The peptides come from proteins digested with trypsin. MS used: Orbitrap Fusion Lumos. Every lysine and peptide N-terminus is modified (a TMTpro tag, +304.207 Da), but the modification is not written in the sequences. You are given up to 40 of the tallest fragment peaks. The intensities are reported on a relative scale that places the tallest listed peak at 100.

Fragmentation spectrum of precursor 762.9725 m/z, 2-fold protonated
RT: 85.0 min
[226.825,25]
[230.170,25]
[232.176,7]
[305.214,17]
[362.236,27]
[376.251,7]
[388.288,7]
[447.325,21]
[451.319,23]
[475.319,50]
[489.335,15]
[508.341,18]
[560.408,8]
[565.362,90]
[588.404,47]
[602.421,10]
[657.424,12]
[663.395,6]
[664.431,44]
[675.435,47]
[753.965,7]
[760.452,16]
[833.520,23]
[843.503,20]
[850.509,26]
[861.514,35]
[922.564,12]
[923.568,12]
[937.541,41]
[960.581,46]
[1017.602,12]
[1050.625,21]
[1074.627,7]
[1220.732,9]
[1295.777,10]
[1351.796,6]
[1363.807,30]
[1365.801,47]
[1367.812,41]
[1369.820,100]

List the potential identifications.
GILSWVGGK, 99%

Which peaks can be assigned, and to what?
* 305.214 = tag ion
* 362.236 = b1
* 447.325 = a2
* 451.319 = y1
* 475.319 = b2
* 508.341 = y2
* 560.408 = a3
* 565.362 = y3
* 588.404 = b3
* 657.424 = b4-H2O
* 664.431 = y4
* 675.435 = b4
* 753.965 = p-H2O^2+
* 833.520 = a5
* 843.503 = b5-H2O
* 850.509 = y5
* 861.514 = b5
* 937.541 = y6
* 960.581 = b6
* 1017.602 = b7
* 1050.625 = y7
* 1074.627 = b8

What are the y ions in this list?
y1, y2, y3, y4, y5, y6 and y7.